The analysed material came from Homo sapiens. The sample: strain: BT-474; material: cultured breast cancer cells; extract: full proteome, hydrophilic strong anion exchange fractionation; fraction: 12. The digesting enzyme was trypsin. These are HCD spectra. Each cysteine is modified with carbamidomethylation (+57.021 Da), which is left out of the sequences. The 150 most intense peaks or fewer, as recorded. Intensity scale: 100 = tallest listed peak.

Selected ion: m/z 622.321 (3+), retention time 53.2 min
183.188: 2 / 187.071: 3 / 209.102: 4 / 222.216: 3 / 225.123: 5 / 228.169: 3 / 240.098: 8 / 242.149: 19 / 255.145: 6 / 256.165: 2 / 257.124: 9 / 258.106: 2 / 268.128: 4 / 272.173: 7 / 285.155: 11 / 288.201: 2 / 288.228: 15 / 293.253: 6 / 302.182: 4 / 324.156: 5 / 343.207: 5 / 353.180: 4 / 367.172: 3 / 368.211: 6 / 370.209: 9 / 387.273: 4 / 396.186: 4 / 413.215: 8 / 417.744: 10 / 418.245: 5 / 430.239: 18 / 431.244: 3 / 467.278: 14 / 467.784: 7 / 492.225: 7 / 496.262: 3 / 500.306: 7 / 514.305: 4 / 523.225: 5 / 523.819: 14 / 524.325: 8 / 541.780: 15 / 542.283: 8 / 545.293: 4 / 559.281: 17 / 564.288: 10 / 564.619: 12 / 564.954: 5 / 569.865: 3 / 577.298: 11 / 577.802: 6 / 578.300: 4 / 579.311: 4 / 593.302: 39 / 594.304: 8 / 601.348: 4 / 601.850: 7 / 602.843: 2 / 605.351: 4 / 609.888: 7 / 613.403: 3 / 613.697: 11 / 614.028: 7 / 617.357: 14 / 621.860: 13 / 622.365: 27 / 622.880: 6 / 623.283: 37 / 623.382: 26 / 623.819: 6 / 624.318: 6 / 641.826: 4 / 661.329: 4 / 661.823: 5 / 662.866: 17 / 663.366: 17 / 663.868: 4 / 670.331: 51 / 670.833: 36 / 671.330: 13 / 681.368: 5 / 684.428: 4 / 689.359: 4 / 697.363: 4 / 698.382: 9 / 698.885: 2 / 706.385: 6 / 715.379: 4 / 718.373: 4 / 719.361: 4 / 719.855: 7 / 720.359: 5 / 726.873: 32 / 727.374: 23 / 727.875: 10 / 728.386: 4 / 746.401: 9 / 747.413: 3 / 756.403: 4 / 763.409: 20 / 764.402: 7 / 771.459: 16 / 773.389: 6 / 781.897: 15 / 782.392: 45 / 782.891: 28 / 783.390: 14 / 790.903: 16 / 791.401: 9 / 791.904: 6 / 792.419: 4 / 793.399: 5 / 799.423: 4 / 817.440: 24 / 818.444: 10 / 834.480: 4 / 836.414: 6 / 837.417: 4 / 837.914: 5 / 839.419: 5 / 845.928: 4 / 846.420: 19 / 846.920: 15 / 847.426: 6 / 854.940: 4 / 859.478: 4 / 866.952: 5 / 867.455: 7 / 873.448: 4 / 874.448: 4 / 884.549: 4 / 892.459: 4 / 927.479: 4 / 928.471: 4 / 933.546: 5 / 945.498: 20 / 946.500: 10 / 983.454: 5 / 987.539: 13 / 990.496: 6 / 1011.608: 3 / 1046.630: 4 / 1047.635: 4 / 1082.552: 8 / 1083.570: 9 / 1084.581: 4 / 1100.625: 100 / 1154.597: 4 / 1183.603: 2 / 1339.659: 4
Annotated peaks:
288.20 y2
387.27 y3
617.36 y5
746.40 y6
817.44 y7
945.50 y8
1082.55 y9
541.78 y9^2
577.30 y10^2
641.83 y11^2
1339.66 y12
670.33 y12^2
726.87 y13^2
790.90 y14^2
854.94 y15^2
285.16 b2
413.22 b3
845.93 b15^2
728.39 y6-18
799.42 y7-18
927.48 y8-18
928.47 y8-17
661.33 y12-18^2
661.82 y12-17^2
781.90 y14-18^2
782.39 y14-17^2
846.42 y15-17^2
268.13 b2-17
396.19 b3-17
240.10 internal GEA-18
258.11 internal GEA
370.21 internal QQL
542.28 y9^2 M+1
577.80 y10^2 M+1
578.30 y10^2 M+2
670.83 y12^2 M+1
671.33 y12^2 M+2
727.37 y13^2 M+1
727.88 y13^2 M+2
782.89 y14-17^2 M+1
783.39 y14-17^2 M+2
791.40 y14^2 M+1
791.90 y14^2 M+2
818.44 y7 M+1
846.92 y15-17^2 M+1
847.43 y15-17^2 M+2
946.50 y8 M+1
Candidate peptides:
1. (carb)-LQQLGEAHQAETEVLR (very high, 99%)
Modified residues: carbamylation on the N-terminus
Formula: C78H129N25O28
Bonds covered: 14 of 15
Organism: Homo sapiens
Measured neutral mass: 1863.941 Da